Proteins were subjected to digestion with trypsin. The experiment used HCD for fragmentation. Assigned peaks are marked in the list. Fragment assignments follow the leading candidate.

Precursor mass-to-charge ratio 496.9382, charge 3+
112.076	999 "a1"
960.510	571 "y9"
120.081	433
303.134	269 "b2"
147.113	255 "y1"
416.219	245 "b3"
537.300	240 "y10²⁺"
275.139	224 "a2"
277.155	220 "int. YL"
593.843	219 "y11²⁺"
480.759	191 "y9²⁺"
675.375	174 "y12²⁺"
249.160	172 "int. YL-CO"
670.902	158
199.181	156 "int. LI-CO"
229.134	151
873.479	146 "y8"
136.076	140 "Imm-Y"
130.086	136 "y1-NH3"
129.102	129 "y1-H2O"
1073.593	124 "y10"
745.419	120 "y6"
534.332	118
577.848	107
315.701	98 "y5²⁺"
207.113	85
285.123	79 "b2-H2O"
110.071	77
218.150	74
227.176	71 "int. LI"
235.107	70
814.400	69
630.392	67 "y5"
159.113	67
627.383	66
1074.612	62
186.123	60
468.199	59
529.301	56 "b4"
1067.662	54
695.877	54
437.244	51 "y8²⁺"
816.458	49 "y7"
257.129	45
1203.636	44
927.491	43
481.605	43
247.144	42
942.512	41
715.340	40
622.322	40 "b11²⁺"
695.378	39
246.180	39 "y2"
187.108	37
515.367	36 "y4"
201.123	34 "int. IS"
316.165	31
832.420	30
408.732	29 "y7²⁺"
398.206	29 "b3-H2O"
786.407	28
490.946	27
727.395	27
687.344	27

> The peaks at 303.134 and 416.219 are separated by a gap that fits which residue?
Difference 113.085, in line with leucine or isoleucine (L/I) (residue mass 113.084).

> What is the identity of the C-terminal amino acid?
K = lysine.

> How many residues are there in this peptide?
13 residues in total.

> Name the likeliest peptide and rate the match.
[+42.0106]-PYLISGADDRLVK (99%)

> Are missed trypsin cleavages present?
Number missed: 1, directly after R10.